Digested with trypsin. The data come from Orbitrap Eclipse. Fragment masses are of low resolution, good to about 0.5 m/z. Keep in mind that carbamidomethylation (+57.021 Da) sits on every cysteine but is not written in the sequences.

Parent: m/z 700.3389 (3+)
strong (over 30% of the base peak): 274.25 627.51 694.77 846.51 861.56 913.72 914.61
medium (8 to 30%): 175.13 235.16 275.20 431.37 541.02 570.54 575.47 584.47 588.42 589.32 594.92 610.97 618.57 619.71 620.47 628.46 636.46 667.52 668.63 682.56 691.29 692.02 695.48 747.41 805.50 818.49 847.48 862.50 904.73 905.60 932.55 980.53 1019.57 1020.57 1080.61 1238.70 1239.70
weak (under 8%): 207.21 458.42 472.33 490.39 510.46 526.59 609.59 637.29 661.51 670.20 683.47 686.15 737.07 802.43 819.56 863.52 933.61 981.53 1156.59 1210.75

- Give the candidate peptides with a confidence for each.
  TTDRDGTVPHSAPHHTDVR
Assignment confidence: 99%

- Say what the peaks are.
  175.13 -> y1; 274.25 -> y2; 431.37 -> y7(2+); 490.39 -> y4; 510.46 -> y9(2+); 541.02 -> b10(2+); 575.47 -> b11-H2O(2+); 584.47 -> b11(2+); 594.92 -> y16(3+); 610.97 -> b12-H2O(2+); 618.57 -> y11-H2O(2+); 627.51 -> y5 or y11(2+); 694.77 -> precursor-H2O(3+); 737.07 -> b14(2+); 747.41 -> b7; 805.50 -> b15(2+); 818.49 -> a8; 846.51 -> b8; 847.48 -> b8 M+1; 861.56 -> y7; 862.50 -> y7 M+1; 904.73 -> b17-H2O(2+); 913.72 -> b17(2+); 932.55 -> y8; 1019.57 -> y9; 1020.57 -> y9 M+1; 1080.61 -> b10; 1156.59 -> y10; 1238.70 -> b12; 1239.70 -> b12 M+1

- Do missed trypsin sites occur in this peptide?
  Yes, 1; the enzyme did not cut after R4.

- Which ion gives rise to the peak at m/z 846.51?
  The ion observed at m/z 846.51 is b8. It represents the first 8 residues (TTDRDGTV), charge 1+.

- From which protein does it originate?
  Nuclear transport factor 2 (Ntf2) domain-containing protein (TGME49_243960, S8GF98), residues 223 to 241.

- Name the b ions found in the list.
  b7, b8, b10, b11, b12, b14, b15 and b17.